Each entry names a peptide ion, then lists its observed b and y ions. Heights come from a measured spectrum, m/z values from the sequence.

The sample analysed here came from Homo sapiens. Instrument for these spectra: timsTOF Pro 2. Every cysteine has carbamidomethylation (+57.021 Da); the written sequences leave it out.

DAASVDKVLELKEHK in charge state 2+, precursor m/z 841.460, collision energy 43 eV
541.3093 55 y4
559.2358 100 b6
654.3933 38 y5
786.3992 67 b8
896.5200 25 y7
1123.6833 84 y9
1141.6100 49 b11
1238.7103 47 y10

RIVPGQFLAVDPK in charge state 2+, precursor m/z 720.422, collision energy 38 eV
244.1656 39 y2
270.1924 36 b2
359.1925 53 y3
369.2609 60 b3
458.2609 42 y4
651.3937 48 b6
789.4505 52 y7
798.4621 33 b7
982.5833 35 b9
1071.5834 20 y10
1081.6517 26 b10
1196.6786 100 b11

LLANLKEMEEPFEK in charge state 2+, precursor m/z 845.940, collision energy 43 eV
276.1554 51 y2
298.2125 50 b3
412.2554 63 b4
423.2238 83 y3
520.2766 100 y4
525.3395 6 b5
649.3192 42 y5
653.4344 72 b6
778.3618 26 y6
782.4771 49 b7
909.4022 35 y7
913.5176 30 b8
1038.4448 38 y8
1042.5602 45 b9
1166.5398 47 y9
1171.6028 34 b10
1268.6555 22 b11
1279.6239 31 y10
1393.6667 11 y11
1415.7239 5 b12
1464.7039 6 y12
1544.7665 29 b13

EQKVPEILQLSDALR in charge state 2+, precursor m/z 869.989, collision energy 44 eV
359.2401 17 y3
386.2034 30 b3
474.2671 25 y4
485.2718 100 b4
561.2991 31 y5
674.3832 20 y6
711.3672 15 b6
802.4418 20 y7
824.4512 26 b7
915.5258 9 y8
937.5353 19 b8
1028.6099 37 y9
1254.7052 41 y11
1265.7100 9 b11
1353.7737 26 y12
1481.8687 6 y13

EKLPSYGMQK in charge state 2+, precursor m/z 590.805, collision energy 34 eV
258.1448 100 b2
275.1714 35 y2
371.2289 51 b3
406.2119 28 y3
463.2333 32 y4
555.3137 24 b5
626.2966 19 y5
713.3287 49 y6
810.3815 62 y7
906.4390 32 b8
923.4655 27 y8

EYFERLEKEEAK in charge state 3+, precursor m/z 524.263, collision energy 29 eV
347.1925 54 y3
476.2351 74 y4
501.7826 67 y8^2
566.3038 64 y9^2
604.3301 37 y5
612.7984 37 b9^2
639.8381 100 y10^2
677.3197 38 b10^2
712.8383 79 b11^2
721.3698 90 y11^2
725.3253 34 b5
733.3727 42 y6
838.4094 31 b6
846.4567 31 y7
967.4520 34 b7
1002.5579 6 y8
1095.5470 21 b8
1224.5895 20 b9

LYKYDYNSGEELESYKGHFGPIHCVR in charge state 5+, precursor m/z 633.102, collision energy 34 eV
274.1874 35 y2
434.2180 36 y3
493.2555 43 y8^2
524.2427 100 b8^2
568.3130 22 b4
571.2769 36 y4
654.3431 29 y11^2
683.3399 24 b5
684.3610 29 y5
735.8748 36 y12^2
738.3381 4 b12^2
779.3908 31 y13^2
781.4138 21 y6
838.4352 8 y7
843.9121 27 y14^2
846.4033 35 b6
900.4541 40 y15^2
964.9754 37 y16^2
985.5037 19 y8
1058.0074 29 y18^2
1122.5625 16 y9

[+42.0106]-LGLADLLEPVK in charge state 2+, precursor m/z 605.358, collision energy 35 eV
343.2340 62 y3
472.2766 43 y4
698.4447 52 y6
813.4716 64 y7
867.4822 29 b8
884.5088 100 y8
997.5928 23 y9

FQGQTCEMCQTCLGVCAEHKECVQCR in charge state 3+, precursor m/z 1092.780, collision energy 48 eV
333.1557 58 b3
461.2143 91 b4
562.2620 69 b5
722.2927 73 b6
738.8107 68 y11^2
788.3448 71 y12^2
816.8556 76 y13^2
851.3352 56 b7
873.3976 69 y14^2
1003.9368 87 y16^2
1147.9814 38 y18^2
1270.4650 91 b10
1408.5621 69 y22^2
1501.1022 100 y24^2

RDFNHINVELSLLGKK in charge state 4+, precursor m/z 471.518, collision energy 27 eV
332.2292 51 y3
335.6564 41 b5^2
392.1985 47 b6^2
419.2037 12 b3
445.3133 83 y4
449.2199 86 b7^2
493.8159 21 y9^2
498.7541 100 b8^2
533.2466 24 b4
558.3973 60 y5
563.2755 55 b9^2
619.8174 40 b10^2
645.4294 66 y6
663.3335 16 b11^2
670.3056 39 b5
758.5134 13 y7
783.3896 31 b6
887.5560 32 y8
897.4326 5 b7
996.5010 28 b8
1125.5436 43 b9